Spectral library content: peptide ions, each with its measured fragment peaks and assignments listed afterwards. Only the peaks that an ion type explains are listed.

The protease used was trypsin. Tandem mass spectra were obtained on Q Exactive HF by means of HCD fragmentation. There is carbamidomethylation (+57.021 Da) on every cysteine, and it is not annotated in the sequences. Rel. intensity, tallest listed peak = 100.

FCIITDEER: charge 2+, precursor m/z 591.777
86.0967(76) (imm L/I)
120.0807(53) (imm F)
175.1186(12) (y1)
246.1266(11) (int. CI-CO)
274.1217(7) (int. CI)
280.1114(12) (a2)
304.1613(9) (y2)
308.1052(68) (b2)
421.1895(20) (b3)
433.2021(13) (y3)
548.2268(9) (y4)
649.2765(48) (y5)
762.3604(88) (y6)
875.4441(100) (y7)
1035.4757(12) (y8)
Est. probability: 0.99

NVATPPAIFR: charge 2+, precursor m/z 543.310
86.0966(44) (imm L/I)
120.0807(28) (imm F)
141.1016(12) (int. PA-CO)
169.0965(17) (int. PA)
173.0923(6) (int. AT)
175.1184(10) (y1)
186.1232(100) (a2)
214.1176(52) (b2)
285.1544(25) (b3)
350.7081(20) (y6++)
386.2000(9) (b4)
427.7471(8) (y8-H2O++)
603.3550(10) (y5)
683.3779(6) (y6-NH3)
700.4136(80) (y6)
801.4567(35) (y7)
854.4795(11) (y8-H2O)
872.4958(85) (y8)
Est. probability: 0.98